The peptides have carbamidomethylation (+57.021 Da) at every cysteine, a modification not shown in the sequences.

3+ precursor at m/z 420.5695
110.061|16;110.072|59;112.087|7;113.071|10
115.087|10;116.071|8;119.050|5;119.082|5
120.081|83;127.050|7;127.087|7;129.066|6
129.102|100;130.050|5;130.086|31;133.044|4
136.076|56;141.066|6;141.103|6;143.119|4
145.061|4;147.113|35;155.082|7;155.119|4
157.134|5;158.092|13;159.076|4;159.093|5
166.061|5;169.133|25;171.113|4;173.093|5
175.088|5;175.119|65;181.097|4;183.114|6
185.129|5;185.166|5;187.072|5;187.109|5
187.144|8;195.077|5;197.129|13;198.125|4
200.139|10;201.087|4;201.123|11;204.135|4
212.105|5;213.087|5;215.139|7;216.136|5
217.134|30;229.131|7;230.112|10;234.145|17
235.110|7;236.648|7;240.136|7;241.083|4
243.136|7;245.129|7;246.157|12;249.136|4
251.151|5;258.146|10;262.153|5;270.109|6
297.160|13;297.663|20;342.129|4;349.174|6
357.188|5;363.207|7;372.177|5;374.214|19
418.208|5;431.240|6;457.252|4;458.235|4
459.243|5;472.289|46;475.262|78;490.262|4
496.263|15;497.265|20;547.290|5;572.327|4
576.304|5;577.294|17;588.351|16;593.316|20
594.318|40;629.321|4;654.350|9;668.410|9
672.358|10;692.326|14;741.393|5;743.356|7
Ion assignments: {"175.119": "y1", "246.157": "y2", "374.214": "y3", "475.262": "y4", "588.351": "y5", "200.139": "b2", "672.358": "b6", "158.092": "y1-NH3", "229.131": "y2-NH3", "357.188": "y3-NH3", "457.252": "y4-H2O", "458.235": "y4-NH3", "183.114": "b2-NH3", "654.350": "b6-H2O", "112.087": "imm. R-NH3"}
First choice: AKIEETITQAR (confidence 99%)
Theoretical neutral mass: 1258.6881 Da | Mass error: -1.1 ppm | Matched intensity: 20% | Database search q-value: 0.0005

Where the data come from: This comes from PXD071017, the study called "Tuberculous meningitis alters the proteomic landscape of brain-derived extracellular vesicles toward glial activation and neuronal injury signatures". Sampled organism(s): Oryctolagus cuniculus. Recorded for this sample: material: brain-derived extracellular vesicles. Proteins were subjected to digestion with trypsin. Source instrument: Orbitrap Exploris 240.